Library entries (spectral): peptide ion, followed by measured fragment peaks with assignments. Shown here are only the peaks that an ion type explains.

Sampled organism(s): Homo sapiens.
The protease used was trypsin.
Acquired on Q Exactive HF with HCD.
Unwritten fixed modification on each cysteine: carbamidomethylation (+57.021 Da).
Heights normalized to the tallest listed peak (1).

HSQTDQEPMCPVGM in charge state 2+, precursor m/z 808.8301
110.072 (rel. int. 0.163) "Imm-H"; 133.043 (rel. int. 0.308) "Imm-C(cam)"; 150.059 (rel. int. 0.083) "y1"; 169.134 (rel. int. 1.000) "internal-PV-CO"; 197.129 (rel. int. 0.637) "internal-PV"; 225.099 (rel. int. 0.158) "b2"; 254.150 (rel. int. 0.238) "internal-PVG"; 357.158 (rel. int. 0.309) "internal-CPV"; 389.131 (rel. int. 0.224) "internal-PMC"; 403.201 (rel. int. 0.554) "y4";
453.681 (rel. int. 0.060) "b8-NH3^2+"; 462.199 (rel. int. 0.183) "b8^2+"; 551.218 (rel. int. 0.090) "b5-H2O"; 563.232 (rel. int. 0.075) "y5"; 569.232 (rel. int. 0.175) "b5"; 679.277 (rel. int. 0.061) "b6-H2O"; 697.290 (rel. int. 0.214) "b6"; 826.333 (rel. int. 0.719) "b7"; 1054.429 (rel. int. 0.293) "b9"; 1214.455 (rel. int. 0.262) "b10"
Conf.: 99%

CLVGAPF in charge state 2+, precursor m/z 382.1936
120.081 (rel. int. 0.716) "Imm-F"; 133.043 (rel. int. 0.104) "a1"; 246.128 (rel. int. 0.587) "a2"; 263.139 (rel. int. 1.000) "y2"; 274.123 (rel. int. 0.172) "b2"; 373.192 (rel. int. 0.138) "b3"
Conf.: 85%